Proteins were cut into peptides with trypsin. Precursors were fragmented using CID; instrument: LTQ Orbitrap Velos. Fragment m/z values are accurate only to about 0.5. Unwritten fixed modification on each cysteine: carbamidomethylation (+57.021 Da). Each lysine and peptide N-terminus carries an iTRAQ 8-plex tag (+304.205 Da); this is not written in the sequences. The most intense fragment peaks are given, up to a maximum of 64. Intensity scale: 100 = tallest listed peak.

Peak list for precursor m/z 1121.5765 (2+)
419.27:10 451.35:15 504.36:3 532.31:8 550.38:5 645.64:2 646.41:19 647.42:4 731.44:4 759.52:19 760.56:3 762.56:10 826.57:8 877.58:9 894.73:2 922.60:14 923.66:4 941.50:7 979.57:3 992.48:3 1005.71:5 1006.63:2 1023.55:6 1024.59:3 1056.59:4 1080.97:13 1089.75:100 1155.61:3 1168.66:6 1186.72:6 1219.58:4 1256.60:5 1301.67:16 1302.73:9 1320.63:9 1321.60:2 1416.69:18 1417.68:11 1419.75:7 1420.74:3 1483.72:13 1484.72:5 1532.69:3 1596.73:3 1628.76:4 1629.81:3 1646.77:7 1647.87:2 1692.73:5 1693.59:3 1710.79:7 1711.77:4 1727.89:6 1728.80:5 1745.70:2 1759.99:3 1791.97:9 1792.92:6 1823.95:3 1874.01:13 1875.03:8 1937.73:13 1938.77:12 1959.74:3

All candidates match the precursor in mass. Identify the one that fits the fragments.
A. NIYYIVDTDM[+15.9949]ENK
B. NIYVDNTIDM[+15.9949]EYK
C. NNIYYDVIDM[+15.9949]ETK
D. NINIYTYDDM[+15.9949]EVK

The answer is D. Match counts for b and y ions: 6 for A, 10 for B, 9 for C and 22 for D.

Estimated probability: 0.99
Peak labels: [(419.27, "b1"), (451.35, "y1"), (504.36, "a2"), (532.31, "b2"), (550.38, "y2"), (646.41, "b3"), (647.42, "b3 13C"), (731.44, "a4"), (759.52, "b4"), (760.56, "b4 13C"), (826.57, "y4"), (922.60, "b5"), (923.66, "b5 13C"), (941.50, "y5"), (1005.71, "b6-H2O"), (1023.55, "b6"), (1024.59, "b6 13C"), (1056.59, "y6"), (1168.66, "b7-H2O"), (1186.72, "b7"), (1219.58, "y7"), (1301.67, "b8"), (1302.73, "b8 13C"), (1320.63, "y8"), (1321.60, "y8 13C"), (1416.69, "b9"), (1417.68, "b9 13C"), (1483.72, "y9"), (1484.72, "y9 13C"), (1596.73, "y10"), (1710.79, "y11"), (1711.77, "y11 13C"), (1791.97, "b12"), (1792.92, "b12 13C"), (1823.95, "y12")]